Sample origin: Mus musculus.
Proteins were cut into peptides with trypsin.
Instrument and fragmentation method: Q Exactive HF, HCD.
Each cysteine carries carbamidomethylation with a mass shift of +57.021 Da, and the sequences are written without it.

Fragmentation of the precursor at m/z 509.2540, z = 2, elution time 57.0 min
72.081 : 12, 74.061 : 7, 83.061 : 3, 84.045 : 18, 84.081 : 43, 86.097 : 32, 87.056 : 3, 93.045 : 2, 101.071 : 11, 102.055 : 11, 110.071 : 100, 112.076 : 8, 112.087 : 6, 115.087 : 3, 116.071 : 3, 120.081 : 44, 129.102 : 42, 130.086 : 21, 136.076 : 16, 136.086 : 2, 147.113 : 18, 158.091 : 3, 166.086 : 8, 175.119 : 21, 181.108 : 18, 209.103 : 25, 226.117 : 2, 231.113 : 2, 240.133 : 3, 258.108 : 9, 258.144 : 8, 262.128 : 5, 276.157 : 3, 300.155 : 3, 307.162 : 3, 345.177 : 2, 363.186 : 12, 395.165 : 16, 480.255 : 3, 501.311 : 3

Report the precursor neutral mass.
The value is 1016.493 Da, the product of (m/z − 1.00728) and 2.

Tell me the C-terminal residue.
K, lysine.

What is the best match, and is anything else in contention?
HAADIFSEK, 0.99

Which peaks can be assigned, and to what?
84.045 Imm-E-H2O | 84.081 Imm-K-NH3 | 86.097 Imm-L/I | 102.055 Imm-E | 110.071 Imm-H | 120.081 Imm-F | 129.102 y1-H2O | 130.086 y1-NH3 | 147.113 y1 | 181.108 a2 | 209.103 b2 | 258.108 internal AAD | 258.144 y2-H2O | 262.128 b3-H2O | 276.157 y2 | 300.155 internal ADI | 345.177 y3-H2O | 363.186 y3 | 395.165 b4

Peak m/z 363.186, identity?
The peak at m/z 363.186 comes from y3, that is, the last 3 residues (SEK), charge 1+.

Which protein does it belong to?
Nebulin (Neb, A0A571BF58), residues 4861 to 4869.

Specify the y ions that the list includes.
y1, y2 and y3.